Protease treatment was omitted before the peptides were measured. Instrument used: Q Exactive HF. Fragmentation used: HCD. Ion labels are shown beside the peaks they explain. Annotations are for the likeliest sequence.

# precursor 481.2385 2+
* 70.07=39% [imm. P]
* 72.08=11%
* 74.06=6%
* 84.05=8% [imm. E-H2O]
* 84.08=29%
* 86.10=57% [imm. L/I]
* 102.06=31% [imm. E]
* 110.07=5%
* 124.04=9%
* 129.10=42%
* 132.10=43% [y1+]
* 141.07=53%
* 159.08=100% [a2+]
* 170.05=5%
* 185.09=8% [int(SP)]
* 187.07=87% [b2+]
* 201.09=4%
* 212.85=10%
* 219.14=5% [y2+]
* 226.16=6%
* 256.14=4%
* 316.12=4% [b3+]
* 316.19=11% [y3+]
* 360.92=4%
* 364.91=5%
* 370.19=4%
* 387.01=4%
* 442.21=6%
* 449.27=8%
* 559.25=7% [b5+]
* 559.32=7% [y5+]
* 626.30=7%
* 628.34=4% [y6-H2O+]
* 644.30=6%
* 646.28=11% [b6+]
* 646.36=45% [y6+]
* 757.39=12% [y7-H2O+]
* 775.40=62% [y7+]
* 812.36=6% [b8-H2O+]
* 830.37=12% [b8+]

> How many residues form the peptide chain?
It contains 9 residues.

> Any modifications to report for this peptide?
No, none.

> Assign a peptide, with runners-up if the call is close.
GEESRSPSL (secure)

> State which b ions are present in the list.
b2, b3, b5, b6 and b8.

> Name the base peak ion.
It is a2+ at m/z 159.08: the first 2 residues (GE), charge 1+, minus CO.

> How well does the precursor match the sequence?
The calculated value is m/z 481.2329, and the resulting error is +11.6 ppm.

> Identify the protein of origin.
MORC family CW-type zinc finger protein 4 (MORC4, Q8TE76), residues 540 to 548.